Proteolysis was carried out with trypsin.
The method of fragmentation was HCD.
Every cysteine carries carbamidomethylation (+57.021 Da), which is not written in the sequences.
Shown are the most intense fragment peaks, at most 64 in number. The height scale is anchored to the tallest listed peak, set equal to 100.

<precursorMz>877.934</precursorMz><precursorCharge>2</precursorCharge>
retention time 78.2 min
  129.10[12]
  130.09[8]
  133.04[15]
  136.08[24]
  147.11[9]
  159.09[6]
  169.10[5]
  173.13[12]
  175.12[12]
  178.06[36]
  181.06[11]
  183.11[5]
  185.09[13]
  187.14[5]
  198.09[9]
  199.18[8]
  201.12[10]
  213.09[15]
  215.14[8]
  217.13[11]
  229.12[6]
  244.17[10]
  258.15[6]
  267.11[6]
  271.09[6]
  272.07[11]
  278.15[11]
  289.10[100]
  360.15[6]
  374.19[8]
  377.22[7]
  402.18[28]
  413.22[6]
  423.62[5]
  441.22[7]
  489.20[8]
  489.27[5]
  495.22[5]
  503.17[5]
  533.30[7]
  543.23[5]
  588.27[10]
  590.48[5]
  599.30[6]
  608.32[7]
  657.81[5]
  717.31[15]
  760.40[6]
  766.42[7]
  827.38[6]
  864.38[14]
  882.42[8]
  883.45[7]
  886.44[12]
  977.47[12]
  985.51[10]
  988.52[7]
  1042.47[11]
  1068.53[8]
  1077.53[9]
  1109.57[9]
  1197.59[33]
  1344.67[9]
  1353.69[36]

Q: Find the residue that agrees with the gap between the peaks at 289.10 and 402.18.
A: Gap of 113.08 observed, consistent with residue mass 113.08 for leucine or isoleucine (L/I).

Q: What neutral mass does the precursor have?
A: Taking the proton mass 1.00728 off the m/z and then multiplying by 2 gives 1753.853 Da.

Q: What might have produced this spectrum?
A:
- CQIPFDEVEFLVMK (0.99)

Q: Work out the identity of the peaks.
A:
289.10 b2
1353.69 y11
402.18 b3
133.04 a1
717.31 PFDEVE internal
129.10 y1-H2O
272.07 b2-NH3
278.15 y2
588.27 PFDEV internal
1109.57 y9
147.11 y1
489.20 PFDE internal
374.19 a3
130.09 y1-NH3
377.22 y3
766.42 y6
360.15 PFD internal
271.09 b2-H2O
489.27 VEFL internal

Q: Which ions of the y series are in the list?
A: y1, y2, y3, y6, y9 and y11.

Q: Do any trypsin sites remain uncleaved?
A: Count: 0.

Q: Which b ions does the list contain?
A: b2 and b3.